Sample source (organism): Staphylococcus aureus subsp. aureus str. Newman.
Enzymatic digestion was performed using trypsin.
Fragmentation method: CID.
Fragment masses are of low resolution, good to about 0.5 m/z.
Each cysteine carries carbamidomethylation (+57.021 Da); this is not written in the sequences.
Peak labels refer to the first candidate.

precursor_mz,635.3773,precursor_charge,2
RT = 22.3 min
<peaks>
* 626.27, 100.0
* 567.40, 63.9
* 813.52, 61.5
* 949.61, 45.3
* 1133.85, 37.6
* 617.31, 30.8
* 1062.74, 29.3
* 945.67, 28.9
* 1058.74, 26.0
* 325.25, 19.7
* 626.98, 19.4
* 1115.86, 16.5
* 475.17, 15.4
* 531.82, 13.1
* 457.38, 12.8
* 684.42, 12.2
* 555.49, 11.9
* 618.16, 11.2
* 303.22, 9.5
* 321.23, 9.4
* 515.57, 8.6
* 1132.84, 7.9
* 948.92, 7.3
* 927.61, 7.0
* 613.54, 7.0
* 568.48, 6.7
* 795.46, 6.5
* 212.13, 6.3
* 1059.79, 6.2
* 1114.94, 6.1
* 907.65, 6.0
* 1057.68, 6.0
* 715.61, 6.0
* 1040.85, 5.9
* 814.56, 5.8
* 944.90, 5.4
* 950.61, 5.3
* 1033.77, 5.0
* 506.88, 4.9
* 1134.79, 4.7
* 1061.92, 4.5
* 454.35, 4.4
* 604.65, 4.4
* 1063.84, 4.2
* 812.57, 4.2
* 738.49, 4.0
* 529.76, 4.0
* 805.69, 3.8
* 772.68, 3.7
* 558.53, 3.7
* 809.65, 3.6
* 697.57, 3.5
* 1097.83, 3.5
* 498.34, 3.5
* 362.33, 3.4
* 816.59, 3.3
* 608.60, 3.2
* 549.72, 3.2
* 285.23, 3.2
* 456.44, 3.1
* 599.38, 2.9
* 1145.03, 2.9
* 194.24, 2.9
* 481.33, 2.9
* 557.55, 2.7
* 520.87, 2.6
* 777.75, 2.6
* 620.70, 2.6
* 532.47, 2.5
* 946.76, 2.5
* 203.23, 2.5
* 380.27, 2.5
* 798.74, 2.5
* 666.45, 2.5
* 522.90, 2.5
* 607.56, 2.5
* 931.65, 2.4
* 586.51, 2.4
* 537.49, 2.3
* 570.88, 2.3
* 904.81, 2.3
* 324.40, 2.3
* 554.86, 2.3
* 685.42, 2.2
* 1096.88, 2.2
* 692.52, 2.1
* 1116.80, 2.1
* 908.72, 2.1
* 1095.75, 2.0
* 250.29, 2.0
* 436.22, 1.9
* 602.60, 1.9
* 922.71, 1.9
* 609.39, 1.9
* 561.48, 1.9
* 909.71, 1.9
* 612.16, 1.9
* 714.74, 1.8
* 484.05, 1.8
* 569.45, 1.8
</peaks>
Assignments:
y2 +GK[Label:13C(6)15N(2)]: 212.13
y3 +L: 325.25
y4 +E: 454.35
y5 +T: 555.49
y6 +E: 684.42
y7 +E: 813.52
y8 +K[Label:13C(6)15N(2)]: 949.61
y9 +I: 1062.74
y9 2+: 531.82
y10 +A: 1133.85
y10 2+: 567.40
b3 +K[Label:13C(6)15N(2)]AI: 321.23
b4 +K[Label:13C(6)15N(2)]: 457.38
b5 +E: 586.51
b6 +E: 715.61
b7 +T: 816.59
b8 +E: 945.67
b9 +L: 1058.74
b10 +G: 1115.86
y2-H2O: 194.24
y5-H2O: 537.49
y6-H2O: 666.45
y7-H2O: 795.46
y8-H2O: 931.65
b3-H2O: 303.22
b6-H2O: 697.57
b8-H2O: 927.61
prec-H2O 2+: 626.27
y6 isotope: 685.42
y7 isotope: 814.56
b8 isotope: 946.76
y8 isotope: 950.61
b9 isotope: 1059.79
y9 isotope: 1063.84
y10 isotope: 1134.79
Candidate: K[Label:13C(6)15N(2)]AIK[Label:13C(6)15N(2)]EETELGK[Label:13C(6)15N(2)]
How sure: secure, 99%
Modifications: a heavy SILAC label on K1, a heavy SILAC label on K4 and a heavy SILAC label on K11
Error: -0.1 ppm
Matched intensity: 67%
Backbone bonds with an ion: 10 of 10
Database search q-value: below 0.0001
From protein: Adenylate kinase (adk, P65201)
Species: Staphylococcus aureus
Order not fixed by the main ion series: none